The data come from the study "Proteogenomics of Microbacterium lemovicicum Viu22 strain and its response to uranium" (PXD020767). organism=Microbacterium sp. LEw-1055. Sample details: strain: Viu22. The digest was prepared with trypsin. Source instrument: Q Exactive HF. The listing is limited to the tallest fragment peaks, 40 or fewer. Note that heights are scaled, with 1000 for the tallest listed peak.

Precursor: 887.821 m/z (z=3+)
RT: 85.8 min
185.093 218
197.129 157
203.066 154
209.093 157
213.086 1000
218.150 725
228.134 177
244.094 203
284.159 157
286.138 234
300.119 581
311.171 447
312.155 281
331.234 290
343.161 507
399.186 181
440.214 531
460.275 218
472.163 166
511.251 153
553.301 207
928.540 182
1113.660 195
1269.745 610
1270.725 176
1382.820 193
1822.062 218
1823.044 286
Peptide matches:
1. VGLGDSPDVPVNEIGVGKQQLVEIAK (90%)
Modified residues: none; Chemical formula: C117H197N31O39; Calculated mass: 2660.4385 Da; Matched intensity: 67%; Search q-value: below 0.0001
Fragment ions:
185.093 218 [?]
197.129 157 [?]
203.066 154 [?]
209.093 157 [?]
213.086 1000 [?]
218.150 725 [y2]
228.134 177 [int. GLG]
244.094 203 [?]
284.159 157 [?]
286.138 234 [int. LGD]
300.119 581 [int. DSP]
311.171 447 [int. PVN]
312.155 281 [int. PDV]
331.234 290 [y3]
343.161 507 [int. VNE]
399.186 181 [int. SPDV]
440.214 531 [int. PVNE]
460.275 218 [y4]
472.163 166 [?]
511.251 153 [b6-H2O]
553.301 207 [?]
928.540 182 [y8]
1113.660 195 [y10]
1269.745 610 [y12]
1270.725 176 [?]
1382.820 193 [y13]
1822.062 218 [y17]
1823.044 286 [?]